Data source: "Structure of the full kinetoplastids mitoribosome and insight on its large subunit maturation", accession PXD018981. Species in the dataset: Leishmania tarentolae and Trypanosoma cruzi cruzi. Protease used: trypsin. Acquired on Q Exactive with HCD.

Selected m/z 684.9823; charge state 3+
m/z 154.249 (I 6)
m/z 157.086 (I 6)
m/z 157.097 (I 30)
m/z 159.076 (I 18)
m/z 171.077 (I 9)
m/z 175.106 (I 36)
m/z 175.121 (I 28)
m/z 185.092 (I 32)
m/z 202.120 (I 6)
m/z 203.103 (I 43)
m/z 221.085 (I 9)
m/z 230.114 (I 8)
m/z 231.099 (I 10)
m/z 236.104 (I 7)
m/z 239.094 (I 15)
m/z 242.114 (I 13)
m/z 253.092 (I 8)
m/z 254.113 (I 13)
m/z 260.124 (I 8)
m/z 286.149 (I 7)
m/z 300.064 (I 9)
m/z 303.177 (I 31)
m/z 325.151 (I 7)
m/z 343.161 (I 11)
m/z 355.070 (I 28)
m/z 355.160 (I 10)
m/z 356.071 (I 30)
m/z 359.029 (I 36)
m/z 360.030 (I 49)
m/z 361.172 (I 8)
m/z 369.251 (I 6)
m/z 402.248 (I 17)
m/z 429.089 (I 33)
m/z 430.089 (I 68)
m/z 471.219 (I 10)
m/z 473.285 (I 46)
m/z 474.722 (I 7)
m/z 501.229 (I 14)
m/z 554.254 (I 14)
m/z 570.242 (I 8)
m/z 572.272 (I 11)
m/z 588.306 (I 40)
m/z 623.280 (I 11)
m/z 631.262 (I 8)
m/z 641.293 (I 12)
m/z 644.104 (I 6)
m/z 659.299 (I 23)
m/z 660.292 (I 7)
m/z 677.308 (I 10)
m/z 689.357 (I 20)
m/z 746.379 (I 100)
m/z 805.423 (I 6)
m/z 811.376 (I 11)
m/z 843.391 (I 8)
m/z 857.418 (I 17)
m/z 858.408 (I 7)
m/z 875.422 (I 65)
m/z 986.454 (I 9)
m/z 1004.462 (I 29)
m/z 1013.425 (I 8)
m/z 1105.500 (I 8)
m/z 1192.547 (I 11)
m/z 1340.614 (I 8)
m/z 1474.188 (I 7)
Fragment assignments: 175.12 y1, 303.18 y2, 402.25 y3, 473.29 y4, 588.31 y5, 689.36 y6, 746.38 y7, 875.42 y8, 1004.46 y9, 1105.50 y10, 1192.55 y11, 203.10 b2, 260.12 b3, 361.17 b4, 677.31 b8, 286.15 y2-NH3, 857.42 y8-H2O, 986.45 y9-H2O, 185.09 b2-H2O, 242.11 b3-H2O, 343.16 b4-H2O, 501.23 b6-H2O, 572.27 b7-H2O, 659.30 b8-H2O, 843.39 b10-H2O, 175.11 a2, 159.08 int. TG, 230.11 int. SAA, 231.10 int. TE
Plausible peptides:
1. TTGTSAASPSSTEEGTDAVQR (99%)
Modified residues: none
Formula: C80H133N25O38
Matched intensity: 57%
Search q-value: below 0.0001
Protein: Uncharacterized protein (LtaPh_1503300, A0A640KHI2)
Position in protein: 630-650
Species: Leishmania tarentolae
Observed mass: 2051.925 Da